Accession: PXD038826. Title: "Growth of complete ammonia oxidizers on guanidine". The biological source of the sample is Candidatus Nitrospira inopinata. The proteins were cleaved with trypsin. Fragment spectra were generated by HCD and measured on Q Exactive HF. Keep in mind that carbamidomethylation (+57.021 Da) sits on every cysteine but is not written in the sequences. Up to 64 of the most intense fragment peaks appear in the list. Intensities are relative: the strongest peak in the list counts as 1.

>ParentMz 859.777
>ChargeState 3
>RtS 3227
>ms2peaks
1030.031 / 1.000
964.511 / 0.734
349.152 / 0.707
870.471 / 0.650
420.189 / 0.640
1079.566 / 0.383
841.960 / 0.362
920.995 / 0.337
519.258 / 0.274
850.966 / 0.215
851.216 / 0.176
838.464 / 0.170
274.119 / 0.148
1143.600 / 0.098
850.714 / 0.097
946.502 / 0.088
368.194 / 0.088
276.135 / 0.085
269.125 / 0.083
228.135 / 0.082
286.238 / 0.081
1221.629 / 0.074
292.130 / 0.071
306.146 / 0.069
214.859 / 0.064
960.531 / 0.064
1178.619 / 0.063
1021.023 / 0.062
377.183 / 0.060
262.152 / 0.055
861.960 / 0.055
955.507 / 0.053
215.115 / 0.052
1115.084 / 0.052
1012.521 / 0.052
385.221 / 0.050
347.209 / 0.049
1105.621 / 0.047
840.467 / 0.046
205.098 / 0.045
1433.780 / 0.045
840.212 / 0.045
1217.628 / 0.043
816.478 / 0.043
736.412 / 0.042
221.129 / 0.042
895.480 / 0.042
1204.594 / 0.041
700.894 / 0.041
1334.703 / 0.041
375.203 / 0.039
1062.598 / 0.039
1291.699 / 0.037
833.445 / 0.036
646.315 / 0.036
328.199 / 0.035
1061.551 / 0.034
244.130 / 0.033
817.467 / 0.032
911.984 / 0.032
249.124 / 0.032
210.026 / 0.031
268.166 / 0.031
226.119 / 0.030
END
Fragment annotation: y2 262.152 | y9 960.531 | y13 2+ 700.894 | y14 2+ 736.412 | y16 2+ 841.960 | y17 2+ 870.471 | y18 2+ 920.995 | y19 2+ 964.511 | y20 2+ 1030.031 | y21 2+ 1079.566 | y22 2+ 1115.084 | y23 2+ 1143.600 | b2 292.130 | b3 349.152 | b4 420.189 | b5 519.258 | y16-NH3 2+ 833.445 | y17-NH3 2+ 861.960 | y18-H2O 2+ 911.984 | y19-H2O 2+ 955.507 | y20-H2O 2+ 1021.023 | b2-H2O 274.119 | internal FG 205.098 | internal QV 228.135 | internal GPN 269.125 | internal FGA 276.135 | internal AFS 306.146 | internal FGAV 375.203
Match: (carb)-TFGAVMSTGPNAGQVRGPVQVAFSR (confidence 0.90)
Modified residues: carbamylation on the N-terminus
Calculated monoisotopic mass: 2576.2918 Da
Matched intensity: 74%
Bond coverage: 12 of 24
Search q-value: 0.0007
Protein's organism: Candidatus Nitrospira
Residues the ladder does not order: T1-F2, P10-N11, G13-R16, G17-F23, S24-R25